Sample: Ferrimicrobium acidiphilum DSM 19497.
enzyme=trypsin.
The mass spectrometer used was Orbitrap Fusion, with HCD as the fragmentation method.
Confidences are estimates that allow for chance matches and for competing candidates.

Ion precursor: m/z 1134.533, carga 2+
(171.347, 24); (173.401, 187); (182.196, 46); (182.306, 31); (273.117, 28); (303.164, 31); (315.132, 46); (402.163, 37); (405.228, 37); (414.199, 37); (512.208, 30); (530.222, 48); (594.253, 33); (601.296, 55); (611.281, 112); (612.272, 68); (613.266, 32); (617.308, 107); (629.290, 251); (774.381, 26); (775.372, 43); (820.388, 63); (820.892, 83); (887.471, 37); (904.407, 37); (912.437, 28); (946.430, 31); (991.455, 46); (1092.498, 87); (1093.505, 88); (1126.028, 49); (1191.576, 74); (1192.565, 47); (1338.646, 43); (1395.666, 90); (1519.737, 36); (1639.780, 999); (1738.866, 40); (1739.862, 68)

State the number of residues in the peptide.
It has 21 residues.

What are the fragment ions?
273.117 = b3; 315.132 = int. QGE; 402.163 = b4; 405.228 = y3; 414.199 = int. GEQV; 512.208 = b5-H2O; 530.222 = b5; 601.296 = a6; 611.281 = b6-H2O; 612.272 = b6-NH3; 617.308 = y5; 629.290 = b6; 775.372 = y7; 820.388 = y15++; 820.892 = y15++ 13C; 904.407 = y8; 912.437 = b9-H2O; 991.455 = y9; 1092.498 = y10; 1093.505 = y10 13C; 1126.028 = p-NH3++; 1191.576 = y11; 1338.646 = y12; 1395.666 = y13; 1639.780 = y15; 1738.866 = y16; 1739.862 = y16 13C

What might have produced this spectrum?
SQGEQVPFGFVTSEGTPDMVR
Match probability: 0.99

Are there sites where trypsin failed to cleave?
No site was missed.

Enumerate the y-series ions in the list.
y3, y5, y7, y8, y9, y10, y11, y12, y13, y15 and y16.